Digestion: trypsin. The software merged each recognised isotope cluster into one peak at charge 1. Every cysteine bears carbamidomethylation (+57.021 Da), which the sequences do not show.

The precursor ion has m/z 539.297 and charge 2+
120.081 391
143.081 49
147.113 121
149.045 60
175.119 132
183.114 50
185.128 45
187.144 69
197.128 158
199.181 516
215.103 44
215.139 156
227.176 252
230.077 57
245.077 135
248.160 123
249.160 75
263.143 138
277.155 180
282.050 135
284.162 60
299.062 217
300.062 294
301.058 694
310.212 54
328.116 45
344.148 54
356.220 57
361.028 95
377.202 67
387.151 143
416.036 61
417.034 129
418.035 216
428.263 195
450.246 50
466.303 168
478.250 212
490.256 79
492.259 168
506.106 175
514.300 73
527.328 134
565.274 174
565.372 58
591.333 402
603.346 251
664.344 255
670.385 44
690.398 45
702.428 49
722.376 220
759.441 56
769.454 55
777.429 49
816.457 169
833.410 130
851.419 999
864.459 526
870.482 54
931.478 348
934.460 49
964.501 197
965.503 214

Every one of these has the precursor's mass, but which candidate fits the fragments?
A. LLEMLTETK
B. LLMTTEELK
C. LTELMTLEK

Answer: A (LLEMLTETK). b and y ions matched: 11 for A, 5 for B and 4 for C.

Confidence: 0.99
Assigned peaks: {"y7": 851.42, "a2": 199.18, "y5": 591.33, "b8": 931.48, "b2": 227.18, "y6": 722.38, "y8 isotope": 965.50, "y4": 478.25, "y8": 964.50, "y7-H2O": 833.41, "y2": 248.16, "y1": 147.11, "y3": 377.20, "b3": 356.22}